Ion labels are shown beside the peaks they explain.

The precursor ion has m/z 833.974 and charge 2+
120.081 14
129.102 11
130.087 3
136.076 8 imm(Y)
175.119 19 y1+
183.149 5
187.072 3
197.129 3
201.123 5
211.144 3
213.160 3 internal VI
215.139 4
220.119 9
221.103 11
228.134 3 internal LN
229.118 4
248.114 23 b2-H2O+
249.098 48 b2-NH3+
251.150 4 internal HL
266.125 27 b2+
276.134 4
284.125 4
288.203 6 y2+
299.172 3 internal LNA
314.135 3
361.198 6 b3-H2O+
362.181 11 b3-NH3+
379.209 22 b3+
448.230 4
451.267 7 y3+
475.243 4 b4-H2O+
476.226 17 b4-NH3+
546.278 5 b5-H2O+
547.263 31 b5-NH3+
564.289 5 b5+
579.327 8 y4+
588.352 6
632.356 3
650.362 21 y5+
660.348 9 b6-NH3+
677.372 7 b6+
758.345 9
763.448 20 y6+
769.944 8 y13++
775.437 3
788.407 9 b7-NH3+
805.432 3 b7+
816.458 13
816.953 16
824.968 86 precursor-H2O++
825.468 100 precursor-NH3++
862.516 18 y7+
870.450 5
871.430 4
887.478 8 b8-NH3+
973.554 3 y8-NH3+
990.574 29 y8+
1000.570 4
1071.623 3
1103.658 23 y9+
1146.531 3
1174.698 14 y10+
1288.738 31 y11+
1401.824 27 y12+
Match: QHLNALQVIAQYLR
Confidence in the match: 99%
Competing matches: none
Modified residues: none
Elemental formula: C75H123N23O20
Calculated mass: 1665.9315 Da
Backbone bonds with an ion: 13 of 13
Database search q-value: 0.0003
Order not shown by the fragments: none

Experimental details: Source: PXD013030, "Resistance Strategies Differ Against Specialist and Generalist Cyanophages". Sample details: organism: Synechococcus; treatment: cyanophage infection. For digestion, trypsin was used. Fragmentation: HCD; instrument: Q Exactive.